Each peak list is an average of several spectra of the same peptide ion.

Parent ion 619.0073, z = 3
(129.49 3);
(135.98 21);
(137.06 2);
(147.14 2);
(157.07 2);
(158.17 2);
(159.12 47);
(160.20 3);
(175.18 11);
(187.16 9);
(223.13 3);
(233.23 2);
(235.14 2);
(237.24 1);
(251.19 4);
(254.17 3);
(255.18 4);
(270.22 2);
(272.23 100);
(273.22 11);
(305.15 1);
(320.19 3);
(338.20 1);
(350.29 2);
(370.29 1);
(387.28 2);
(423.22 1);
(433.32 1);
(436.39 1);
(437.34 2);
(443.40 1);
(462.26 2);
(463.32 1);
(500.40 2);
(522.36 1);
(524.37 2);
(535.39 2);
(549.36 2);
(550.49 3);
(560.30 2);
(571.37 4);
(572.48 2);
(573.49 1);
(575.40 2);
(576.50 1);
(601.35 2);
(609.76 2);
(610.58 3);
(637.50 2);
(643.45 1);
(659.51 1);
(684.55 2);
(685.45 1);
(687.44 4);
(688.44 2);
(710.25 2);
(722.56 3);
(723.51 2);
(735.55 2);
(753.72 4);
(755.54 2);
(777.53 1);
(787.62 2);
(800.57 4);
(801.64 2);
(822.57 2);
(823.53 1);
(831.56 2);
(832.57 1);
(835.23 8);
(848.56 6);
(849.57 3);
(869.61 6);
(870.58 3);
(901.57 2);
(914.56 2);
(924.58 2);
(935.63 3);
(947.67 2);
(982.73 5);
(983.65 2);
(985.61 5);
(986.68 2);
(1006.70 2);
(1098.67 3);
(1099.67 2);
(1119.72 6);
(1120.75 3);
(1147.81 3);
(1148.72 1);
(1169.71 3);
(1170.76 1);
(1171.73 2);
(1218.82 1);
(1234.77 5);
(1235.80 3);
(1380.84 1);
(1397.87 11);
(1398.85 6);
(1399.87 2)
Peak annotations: y1 at 175.18; y2 at 272.23; y5 at 571.37; y6 at 684.55; y7 at 755.54; y8 at 869.61; y9 at 982.73; y10 at 1119.72; y10 2+ at 560.30; y14 2+ at 753.72; y15 2+ at 835.23; b2 at 187.16; b3 at 350.29; b5 at 524.37; b6 at 637.50; b11 at 1171.73; y2-H2O at 254.17; y2-NH3 at 255.18; a2 at 159.12; immonium Y at 135.98; y5 13C at 572.48; y8 13C at 870.58; y9 13C at 983.65; y10 13C at 1120.75
Leading candidate: SVYSSLVHLNALAIDPR 0.99
Share of listed intensity explained: 58%
Bonds covered: 12 of 16

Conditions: The sample material stems from Zea mays. Method used for fragmentation: HCD. MS2 resolution: low (0.5 m/z tolerance).